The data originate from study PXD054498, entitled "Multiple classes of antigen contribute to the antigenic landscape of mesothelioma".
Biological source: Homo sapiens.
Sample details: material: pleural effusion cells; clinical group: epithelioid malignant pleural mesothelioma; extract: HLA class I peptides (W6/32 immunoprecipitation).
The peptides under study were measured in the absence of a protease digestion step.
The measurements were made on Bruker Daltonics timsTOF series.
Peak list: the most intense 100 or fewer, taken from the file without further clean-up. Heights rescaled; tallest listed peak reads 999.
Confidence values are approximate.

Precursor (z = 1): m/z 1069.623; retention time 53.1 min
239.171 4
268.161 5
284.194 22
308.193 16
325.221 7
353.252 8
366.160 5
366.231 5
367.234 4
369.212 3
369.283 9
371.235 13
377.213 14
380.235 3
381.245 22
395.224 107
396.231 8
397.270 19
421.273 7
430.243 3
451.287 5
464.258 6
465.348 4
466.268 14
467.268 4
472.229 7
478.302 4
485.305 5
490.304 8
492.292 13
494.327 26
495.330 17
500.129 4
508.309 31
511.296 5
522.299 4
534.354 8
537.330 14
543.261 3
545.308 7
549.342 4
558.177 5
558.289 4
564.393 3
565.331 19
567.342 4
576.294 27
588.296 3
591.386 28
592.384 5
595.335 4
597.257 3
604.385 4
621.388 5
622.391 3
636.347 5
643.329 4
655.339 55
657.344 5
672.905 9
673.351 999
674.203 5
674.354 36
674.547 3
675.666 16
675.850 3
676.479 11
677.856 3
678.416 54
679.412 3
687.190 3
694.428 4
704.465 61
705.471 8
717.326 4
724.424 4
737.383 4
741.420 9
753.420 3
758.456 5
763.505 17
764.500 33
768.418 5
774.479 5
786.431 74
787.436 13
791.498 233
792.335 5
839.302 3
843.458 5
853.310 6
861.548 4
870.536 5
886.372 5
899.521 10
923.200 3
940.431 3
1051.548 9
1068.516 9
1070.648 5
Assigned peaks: 366.160 [y(3) +SPY]; 576.294 [y(5) +PL]; 673.351 [y(6) +P]; 786.431 [y(7) +L]; 899.521 [y(8) +I]; 284.194 [b(3) +AVI]; 397.270 [b(4) +L]; 494.327 [b(5) +P]; 591.386 [b(6) +P]; 704.465 [b(7) +L]; 791.498 [b(8) +S]; 558.289 [y(5)-H2O]; 655.339 [y(6)-H2O]; 768.418 [y(7)-H2O]; 870.536 [b(9)-H2O]; 369.283 [a(4)]; 763.505 [a(8)]; 308.193 [internal-LPP]; 395.224 [internal-PPLS]; 421.273 [internal-ILPP]; 396.231 [internal-PPLS M+1]; 495.330 [b(5) M+1]; 592.384 [b(6) M+1]; 674.354 [y(6) M+1]; 705.471 [b(7) M+1]; 787.436 [y(7) M+1]
Leading candidate: AVILPPLSPY, probability 0.99
Elemental formula: C53H84N10O13 | Matched intensity: 77% | Backbone bonds with an ion: 7 of 9 | Protein: NADH dehydrogenase [ubiquinone] 1 alpha subcomplex subunit 3 (NDUFA3, O95167) | Location: 29-38 | Taxon: Homo sapiens